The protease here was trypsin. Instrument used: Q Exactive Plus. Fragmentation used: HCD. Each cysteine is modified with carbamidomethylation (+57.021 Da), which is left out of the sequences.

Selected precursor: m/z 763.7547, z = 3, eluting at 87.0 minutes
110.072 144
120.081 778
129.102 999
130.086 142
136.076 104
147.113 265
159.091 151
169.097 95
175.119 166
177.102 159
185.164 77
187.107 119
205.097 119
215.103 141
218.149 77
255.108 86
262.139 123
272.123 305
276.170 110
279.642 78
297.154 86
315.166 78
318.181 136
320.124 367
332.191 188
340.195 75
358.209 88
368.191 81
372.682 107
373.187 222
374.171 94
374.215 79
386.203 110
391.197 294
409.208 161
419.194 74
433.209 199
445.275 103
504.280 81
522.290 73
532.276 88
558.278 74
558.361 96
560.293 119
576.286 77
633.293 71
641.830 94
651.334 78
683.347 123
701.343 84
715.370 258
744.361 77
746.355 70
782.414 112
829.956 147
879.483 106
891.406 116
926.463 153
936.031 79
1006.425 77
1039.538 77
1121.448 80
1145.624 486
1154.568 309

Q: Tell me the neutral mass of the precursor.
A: The m/z less the proton mass (1.00728), all multiplied by 3, is 2288.242 Da.

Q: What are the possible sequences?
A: VDGFLVGGASLKPEFVDIINAK
Chance of being right: 0.99

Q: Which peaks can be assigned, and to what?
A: y1 147.113; y2 218.149; y3 332.191; y4 445.275; y5 558.361; y10 1145.624; y16++ 829.956; y17++ 879.483; y18++ 936.031; b2 215.103; b3 272.123; b4 419.194; b5 532.276; y1-H2O 129.102; y1-NH3 130.086; y3-NH3 315.166; a2 187.107; a4 391.197; a5 504.280; internal GFL 318.181; internal DGF 320.124; internal PEF 374.171; internal DGFL 433.209; immonium F 120.081

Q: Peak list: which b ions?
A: b2, b3, b4 and b5.

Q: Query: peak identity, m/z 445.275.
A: It is y4 at m/z 445.275: the last 4 residues (INAK), charge 1+.

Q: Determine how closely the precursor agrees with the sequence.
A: The m/z should be 763.7545 in theory, so the error is +0.3 ppm.

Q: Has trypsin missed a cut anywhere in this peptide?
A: None.